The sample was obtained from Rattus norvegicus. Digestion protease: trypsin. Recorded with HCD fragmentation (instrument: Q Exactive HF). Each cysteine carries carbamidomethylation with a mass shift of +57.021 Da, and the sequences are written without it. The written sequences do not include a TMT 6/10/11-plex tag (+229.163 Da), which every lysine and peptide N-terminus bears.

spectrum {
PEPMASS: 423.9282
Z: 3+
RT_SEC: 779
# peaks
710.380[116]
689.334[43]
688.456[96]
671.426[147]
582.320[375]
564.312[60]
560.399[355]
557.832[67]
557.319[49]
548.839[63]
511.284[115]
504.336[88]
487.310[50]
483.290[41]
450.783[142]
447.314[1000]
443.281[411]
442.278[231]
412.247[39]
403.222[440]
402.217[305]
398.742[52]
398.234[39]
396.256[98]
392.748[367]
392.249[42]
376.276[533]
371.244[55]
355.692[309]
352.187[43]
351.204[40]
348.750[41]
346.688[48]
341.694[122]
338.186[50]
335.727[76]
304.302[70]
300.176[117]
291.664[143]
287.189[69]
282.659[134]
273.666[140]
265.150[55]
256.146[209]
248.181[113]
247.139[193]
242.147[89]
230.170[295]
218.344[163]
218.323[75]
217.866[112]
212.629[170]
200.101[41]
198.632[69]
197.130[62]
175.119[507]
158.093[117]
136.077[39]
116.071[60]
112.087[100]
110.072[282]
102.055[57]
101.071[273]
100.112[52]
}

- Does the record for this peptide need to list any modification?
  No, none.

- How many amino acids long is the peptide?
  It has 8 residues.

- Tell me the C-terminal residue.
  K, that is, lysine.

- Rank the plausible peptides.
  GHSAQIAK
Match confidence: almost certain, 99%

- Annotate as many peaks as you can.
  447.31 y2, 376.28 y1, 582.32 b4, 560.40 y3, 355.69 b5^2, 230.17 intact tag, 110.07 Imm-H, 101.07 Imm-Q, 256.15 b3^2, 247.14 b3-H2O^2, 212.63 b2^2, 671.43 y4-NH3, 291.66 b4^2, 282.66 b4-H2O^2, 710.38 b5, 511.28 b3, 396.26 a2, 688.46 y4, 287.19 b1, 564.31 b4-H2O, 346.69 b5-H2O^2, 483.29 a3

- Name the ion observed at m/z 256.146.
  The peak at m/z 256.146 is b3^2: the first 3 residues (GHS), charge 2+.